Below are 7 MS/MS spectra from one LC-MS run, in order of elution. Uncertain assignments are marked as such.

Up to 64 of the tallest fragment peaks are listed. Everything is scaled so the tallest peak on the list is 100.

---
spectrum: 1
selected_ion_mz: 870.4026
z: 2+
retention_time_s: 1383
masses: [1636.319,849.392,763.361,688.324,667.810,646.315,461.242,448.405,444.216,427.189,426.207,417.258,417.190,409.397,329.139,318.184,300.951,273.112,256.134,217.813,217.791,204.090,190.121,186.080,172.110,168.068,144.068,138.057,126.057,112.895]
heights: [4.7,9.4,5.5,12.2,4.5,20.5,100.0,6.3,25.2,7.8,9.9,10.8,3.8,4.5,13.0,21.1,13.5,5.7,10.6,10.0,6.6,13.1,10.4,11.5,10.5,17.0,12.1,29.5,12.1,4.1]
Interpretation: unidentified

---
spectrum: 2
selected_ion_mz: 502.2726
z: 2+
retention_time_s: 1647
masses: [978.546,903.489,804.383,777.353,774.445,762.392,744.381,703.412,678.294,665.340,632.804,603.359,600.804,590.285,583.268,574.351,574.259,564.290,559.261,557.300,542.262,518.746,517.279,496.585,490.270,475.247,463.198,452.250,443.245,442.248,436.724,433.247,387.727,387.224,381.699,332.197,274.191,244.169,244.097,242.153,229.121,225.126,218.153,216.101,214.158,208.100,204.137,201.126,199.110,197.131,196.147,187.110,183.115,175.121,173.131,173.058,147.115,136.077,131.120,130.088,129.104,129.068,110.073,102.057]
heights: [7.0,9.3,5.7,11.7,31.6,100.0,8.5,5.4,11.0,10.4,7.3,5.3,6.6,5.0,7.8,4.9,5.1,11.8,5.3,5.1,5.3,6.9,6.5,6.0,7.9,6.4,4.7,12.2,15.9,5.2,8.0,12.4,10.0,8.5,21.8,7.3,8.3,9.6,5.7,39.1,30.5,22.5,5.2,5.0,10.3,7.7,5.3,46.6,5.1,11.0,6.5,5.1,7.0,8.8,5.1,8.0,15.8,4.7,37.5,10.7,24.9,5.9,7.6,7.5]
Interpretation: IQPTMTQGK
Conf.: 99%
Also possible: none
Annotation:
129.104: y1-H2O
130.088: y1-NH3
147.115: y1
187.110: y2-NH3
204.137: y2
214.158: a2
225.126: b2-NH3
242.153: b2
332.197: y3
381.699: y7^2+
433.247: y4
436.724: y8-H2O^2+
559.261: internal-PTMTQ
564.290: y5
665.340: y6
744.381: y7-H2O
762.392: y7

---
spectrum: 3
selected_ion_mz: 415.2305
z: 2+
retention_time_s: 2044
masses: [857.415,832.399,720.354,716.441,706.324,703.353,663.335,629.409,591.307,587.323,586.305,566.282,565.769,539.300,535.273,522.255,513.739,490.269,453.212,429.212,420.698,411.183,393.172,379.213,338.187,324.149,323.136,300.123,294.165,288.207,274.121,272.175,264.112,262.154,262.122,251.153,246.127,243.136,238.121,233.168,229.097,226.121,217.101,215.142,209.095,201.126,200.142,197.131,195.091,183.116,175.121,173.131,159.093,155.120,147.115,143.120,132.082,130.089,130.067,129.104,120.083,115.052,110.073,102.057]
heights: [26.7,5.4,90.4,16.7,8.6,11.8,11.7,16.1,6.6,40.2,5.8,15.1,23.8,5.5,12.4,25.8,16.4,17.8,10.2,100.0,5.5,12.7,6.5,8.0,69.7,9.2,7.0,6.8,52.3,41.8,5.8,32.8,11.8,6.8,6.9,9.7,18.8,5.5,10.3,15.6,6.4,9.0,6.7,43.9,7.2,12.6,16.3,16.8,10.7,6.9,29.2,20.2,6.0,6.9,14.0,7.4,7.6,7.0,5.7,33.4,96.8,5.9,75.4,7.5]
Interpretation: ELPSDIR
Conf.: 35%
Also possible: none
Annotation:
102.057: a1
175.121: y1
215.142: a2
243.136: b2
288.207: y2
294.165: y5^2+
490.269: y4
587.323: y5
Looks chimeric with: ISWHGQSC[Carbamidomethyl]IR (3+, m/z 415.21): b2 201.126, y4 535.273, y5 663.335, y6 720.354, y7 857.415

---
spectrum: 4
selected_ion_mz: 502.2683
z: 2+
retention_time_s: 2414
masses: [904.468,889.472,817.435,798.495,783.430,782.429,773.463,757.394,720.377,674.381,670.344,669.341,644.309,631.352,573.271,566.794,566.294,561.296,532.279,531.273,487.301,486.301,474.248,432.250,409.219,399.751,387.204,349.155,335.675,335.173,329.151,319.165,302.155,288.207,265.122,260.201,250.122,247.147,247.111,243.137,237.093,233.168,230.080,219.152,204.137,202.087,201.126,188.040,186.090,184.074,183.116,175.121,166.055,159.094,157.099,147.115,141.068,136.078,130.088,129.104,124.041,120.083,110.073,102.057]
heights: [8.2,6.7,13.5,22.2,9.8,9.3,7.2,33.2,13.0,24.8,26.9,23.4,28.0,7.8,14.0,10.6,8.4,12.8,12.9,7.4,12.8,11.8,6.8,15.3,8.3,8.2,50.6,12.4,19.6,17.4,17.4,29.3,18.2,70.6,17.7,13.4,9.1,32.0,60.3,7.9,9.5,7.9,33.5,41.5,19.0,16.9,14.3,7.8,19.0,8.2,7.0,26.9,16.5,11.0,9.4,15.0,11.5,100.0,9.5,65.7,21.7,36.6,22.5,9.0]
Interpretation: VFLAADPDR
Conf.: 90%
Also possible: none
Annotation:
120.083: immonium F
175.121: y1
219.152: a2
247.147: b2
387.204: y3
573.271: y5
644.309: y6
757.394: y7
904.468: y8

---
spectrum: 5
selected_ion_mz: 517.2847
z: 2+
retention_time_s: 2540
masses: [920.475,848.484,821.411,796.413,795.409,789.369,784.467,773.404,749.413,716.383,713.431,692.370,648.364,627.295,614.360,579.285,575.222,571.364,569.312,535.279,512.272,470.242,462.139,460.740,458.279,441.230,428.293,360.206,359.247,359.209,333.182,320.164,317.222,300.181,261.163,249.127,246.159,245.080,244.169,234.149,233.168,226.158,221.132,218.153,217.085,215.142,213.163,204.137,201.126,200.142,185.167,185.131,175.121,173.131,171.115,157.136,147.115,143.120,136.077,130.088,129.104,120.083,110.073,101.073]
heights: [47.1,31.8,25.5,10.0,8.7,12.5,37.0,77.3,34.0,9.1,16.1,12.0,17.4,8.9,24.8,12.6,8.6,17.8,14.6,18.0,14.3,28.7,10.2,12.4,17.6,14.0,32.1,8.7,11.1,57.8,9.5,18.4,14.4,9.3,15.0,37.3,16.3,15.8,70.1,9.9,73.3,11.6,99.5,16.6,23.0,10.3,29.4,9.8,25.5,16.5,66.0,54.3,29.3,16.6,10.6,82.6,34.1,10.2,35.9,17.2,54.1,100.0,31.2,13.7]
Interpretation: IFGFVHADK
Conf.: 90%
Also possible: IFGFVHDAK (prob. 5%)
These differ by one swap of neighbours.
Annotation, taking the likeliest candidate:
110.073: immonium H
120.083: immonium F
129.104: y1-H2O
130.088: y1-NH3
147.115: y1
233.168: a2
261.163: b2
333.182: y3
441.230: internal-GFVH
460.740: y8^2+
470.242: y4
569.312: y5
716.383: y6
773.404: y7
920.475: y8
Looks chimeric with: TFAVGEPIAK (2+, m/z 516.80): y2 218.153, b2 249.127, b3 320.164, y4 428.293, y6 614.360, y7 713.431, y8 784.467

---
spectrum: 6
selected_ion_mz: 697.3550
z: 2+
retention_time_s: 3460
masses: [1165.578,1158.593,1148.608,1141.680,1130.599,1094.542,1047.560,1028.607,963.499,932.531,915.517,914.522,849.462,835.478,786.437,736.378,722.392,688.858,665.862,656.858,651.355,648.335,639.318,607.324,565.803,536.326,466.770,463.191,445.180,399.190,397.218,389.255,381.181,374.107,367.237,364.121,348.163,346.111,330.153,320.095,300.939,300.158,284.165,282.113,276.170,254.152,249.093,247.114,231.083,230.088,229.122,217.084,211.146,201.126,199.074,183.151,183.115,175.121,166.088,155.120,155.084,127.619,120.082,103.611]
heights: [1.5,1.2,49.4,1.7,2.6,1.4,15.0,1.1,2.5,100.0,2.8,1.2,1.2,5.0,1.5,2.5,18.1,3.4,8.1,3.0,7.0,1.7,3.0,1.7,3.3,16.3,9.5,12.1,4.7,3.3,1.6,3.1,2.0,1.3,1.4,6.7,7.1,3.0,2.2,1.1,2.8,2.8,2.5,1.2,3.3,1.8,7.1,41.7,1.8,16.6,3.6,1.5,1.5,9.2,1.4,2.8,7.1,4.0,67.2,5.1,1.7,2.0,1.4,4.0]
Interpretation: DIAMNLAELTM[Oxidation]R
Conf.: 50%
Also possible: none
Annotation:
175.121: y1
201.126: a2
229.122: b2
300.158: b3
736.378: y6
849.462: y7
963.499: y8
1094.542: y9
1165.578: y10
Looks chimeric with: VM[Oxidation]TDPIADFLTR (2+, m/z 697.86): b2 247.114, y2 276.170, b3 348.163, y3 389.255, b4 463.191, y4 536.326, y5 651.355, y6 722.392, y7 835.478, y8 932.531, y9 1047.560, y10 1148.608

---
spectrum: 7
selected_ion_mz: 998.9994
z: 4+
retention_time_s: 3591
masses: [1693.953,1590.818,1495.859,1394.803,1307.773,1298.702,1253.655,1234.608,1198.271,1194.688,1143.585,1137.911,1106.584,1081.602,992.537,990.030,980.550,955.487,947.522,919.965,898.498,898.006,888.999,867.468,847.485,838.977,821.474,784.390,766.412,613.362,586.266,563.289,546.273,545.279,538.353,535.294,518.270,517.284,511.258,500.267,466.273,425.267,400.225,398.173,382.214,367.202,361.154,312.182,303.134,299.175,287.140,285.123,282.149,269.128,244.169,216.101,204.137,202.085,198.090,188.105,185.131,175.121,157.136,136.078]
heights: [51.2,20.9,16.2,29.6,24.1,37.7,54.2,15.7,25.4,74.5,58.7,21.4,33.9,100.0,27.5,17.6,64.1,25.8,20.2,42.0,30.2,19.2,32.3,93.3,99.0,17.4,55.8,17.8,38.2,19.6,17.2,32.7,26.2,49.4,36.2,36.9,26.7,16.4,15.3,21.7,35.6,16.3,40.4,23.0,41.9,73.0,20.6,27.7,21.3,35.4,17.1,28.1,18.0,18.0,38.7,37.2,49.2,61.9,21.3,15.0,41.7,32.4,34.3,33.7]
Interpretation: unassigned

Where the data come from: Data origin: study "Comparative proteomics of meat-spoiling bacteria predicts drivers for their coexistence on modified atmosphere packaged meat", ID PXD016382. The sample: material: bacterial cells; medium: meat simulation medium; time: exponential growth phase. Enzyme used for proteolysis: trypsin. Fragmentation by HCD; spectra measured on Q Exactive HF-X.